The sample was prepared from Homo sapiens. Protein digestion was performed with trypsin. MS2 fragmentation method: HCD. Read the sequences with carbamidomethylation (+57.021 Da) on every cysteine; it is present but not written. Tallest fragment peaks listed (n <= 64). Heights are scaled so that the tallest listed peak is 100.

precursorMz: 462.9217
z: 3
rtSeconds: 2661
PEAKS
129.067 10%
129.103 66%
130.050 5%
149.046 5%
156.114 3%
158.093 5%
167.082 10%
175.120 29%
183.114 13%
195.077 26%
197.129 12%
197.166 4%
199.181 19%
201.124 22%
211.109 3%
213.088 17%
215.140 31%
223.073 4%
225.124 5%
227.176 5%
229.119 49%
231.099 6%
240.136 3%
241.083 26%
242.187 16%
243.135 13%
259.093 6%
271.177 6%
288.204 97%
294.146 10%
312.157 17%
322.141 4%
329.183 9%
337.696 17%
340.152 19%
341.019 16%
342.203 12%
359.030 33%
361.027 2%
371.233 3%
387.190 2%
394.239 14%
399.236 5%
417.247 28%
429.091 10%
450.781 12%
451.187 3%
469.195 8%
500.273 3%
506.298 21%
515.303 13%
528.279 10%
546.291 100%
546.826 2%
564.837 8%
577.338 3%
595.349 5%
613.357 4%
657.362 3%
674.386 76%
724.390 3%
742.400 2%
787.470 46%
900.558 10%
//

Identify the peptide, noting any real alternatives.
- EEVEILKEQ(+0.98)IR: 0.99

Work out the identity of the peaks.
175.12: y1; 288.20: y2; 417.25: y3; 546.29: y4; 674.39: y5; 337.70: y5²⁺; 787.47: y6; 394.24: y6²⁺; 900.56: y7; 450.78: y7²⁺; 515.30: y8²⁺; 564.84: y9²⁺; 259.09: b2; 158.09: y1-NH3; 271.18: y2-NH3; 399.24: y3-H2O; 528.28: y4-H2O; 657.36: y5-NH3; 329.18: y5-NH3²⁺; 506.30: y8-H2O²⁺; 241.08: b2-H2O; 340.15: b3-H2O; 469.20: b4-H2O; 231.10: a2; 199.18: int. IL-CO; 201.12: int. EV-CO; 211.11: int. EV-H2O; 215.14: int. EI-CO; 225.12: int. EI-H2O; 227.18: int. IL; 229.12: int. EV; 242.19: int. LK; 243.14: int. EI; 342.20: int. VEI; 371.23: int. LKE; 387.19: int. KEQ(+0.98); 500.27: int. LKEQ(+0.98)

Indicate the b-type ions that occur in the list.
b2.

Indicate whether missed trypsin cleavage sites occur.
No cut occurred after K7, so the count is 1.